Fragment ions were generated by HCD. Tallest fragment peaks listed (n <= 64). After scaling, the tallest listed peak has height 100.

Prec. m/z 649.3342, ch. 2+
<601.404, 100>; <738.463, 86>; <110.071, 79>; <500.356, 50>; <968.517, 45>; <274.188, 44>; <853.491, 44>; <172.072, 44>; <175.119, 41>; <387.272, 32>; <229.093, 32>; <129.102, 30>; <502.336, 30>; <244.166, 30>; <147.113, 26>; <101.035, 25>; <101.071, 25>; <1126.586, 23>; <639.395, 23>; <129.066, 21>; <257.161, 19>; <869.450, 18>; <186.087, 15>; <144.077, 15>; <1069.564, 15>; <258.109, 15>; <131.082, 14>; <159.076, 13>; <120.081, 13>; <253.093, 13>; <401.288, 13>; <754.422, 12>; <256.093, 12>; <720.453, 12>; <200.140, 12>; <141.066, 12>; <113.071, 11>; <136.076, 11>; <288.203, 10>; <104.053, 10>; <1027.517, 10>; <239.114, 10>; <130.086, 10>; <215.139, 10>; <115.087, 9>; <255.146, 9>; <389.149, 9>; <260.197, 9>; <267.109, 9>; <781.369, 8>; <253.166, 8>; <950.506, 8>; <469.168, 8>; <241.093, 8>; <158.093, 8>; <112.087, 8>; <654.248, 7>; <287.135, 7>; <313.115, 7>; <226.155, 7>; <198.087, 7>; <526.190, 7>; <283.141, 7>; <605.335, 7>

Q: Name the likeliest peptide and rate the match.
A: (carb)-GAGTDDHTLIRV
Conf.: 0.99

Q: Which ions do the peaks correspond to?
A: 274.19 -> y2, 387.27 -> y3, 500.36 -> y4, 601.40 -> y5, 738.46 -> y6, 853.49 -> y7, 968.52 -> y8, 1069.56 -> y9, 1126.59 -> y10, 101.04 -> b1, 172.07 -> b2, 229.09 -> b3, 257.16 -> y2-NH3, 720.45 -> y6-H2O, 950.51 -> y8-H2O, 144.08 -> a2, 101.07 -> int. AG-CO, 129.07 -> int. AG, 131.08 -> int. GT-CO, 141.07 -> int. GT-H2O, 159.08 -> int. GT, 215.14 -> int. TL, 239.11 -> int. HT, 253.09 -> int. DH, 469.17 -> int. TDDH, 110.07 -> Imm-H, 112.09 -> Imm-R-NH3

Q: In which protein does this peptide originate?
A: Annexin A5 (ANXA5, P08758), residues 261 to 272.

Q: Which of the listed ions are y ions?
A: y2, y3, y4, y5, y6, y7, y8, y9 and y10.

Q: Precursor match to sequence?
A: By calculation the m/z is 649.3284, which means an error of +8.9 ppm.